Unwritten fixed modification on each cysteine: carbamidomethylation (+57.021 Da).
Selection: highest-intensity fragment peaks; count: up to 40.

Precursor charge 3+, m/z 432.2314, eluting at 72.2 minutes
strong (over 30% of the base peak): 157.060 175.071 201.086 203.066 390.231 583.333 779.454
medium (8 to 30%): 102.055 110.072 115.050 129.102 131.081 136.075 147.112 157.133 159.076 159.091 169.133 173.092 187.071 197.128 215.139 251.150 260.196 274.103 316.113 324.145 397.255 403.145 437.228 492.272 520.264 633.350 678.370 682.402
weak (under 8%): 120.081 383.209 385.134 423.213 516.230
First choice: SDAEIPVWHLK [99%]
Modifications: none
Formula: C60H91N15O17
Theoretical neutral mass: 1293.6717 Da
Intensity explained: 79%
Bond coverage: 9 of 10
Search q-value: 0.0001
Order not fixed by the main ion series: S1-D2
Annotated peaks: 102.055 E immonium; 110.072 H immonium; 129.102 y1-H2O; 147.112 y1; 159.076 int. DA-CO; 159.091 W immonium; 169.133 int. PV-CO; 173.092 int. AE-CO; 175.071 a2; 187.071 int. DA; 197.128 int. PV; 201.086 int. AE; 203.066 b2; 251.150 int. HL; 260.196 y2; 274.103 b3; 316.113 int. DAE; 324.145 int. WH; 383.209 int. PVW; 385.134 b4-H2O; 390.231 y6++; 397.255 y3; 403.145 b4; 423.213 int. VWH; 437.228 int. WHL; 516.230 b5; 520.264 int. PVWH; 583.333 y4; 633.350 int. PVWHL; 682.402 y5; 779.454 y6

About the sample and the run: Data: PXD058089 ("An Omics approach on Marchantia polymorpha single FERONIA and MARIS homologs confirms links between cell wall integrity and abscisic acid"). Organism(s): Marchantia polymorpha. The sample: run type: fraction series; material: thallus with rhizoids; pooled conditions: Tak-1, Tak-2, Mpfer-1, Mpmri-1; extract: strong cation exchange fractionation; fraction: SCX fraction 7. The enzyme used for digestion was trypsin. Fragmentation was carried out by HCD, with Q Exactive Plus as the instrument.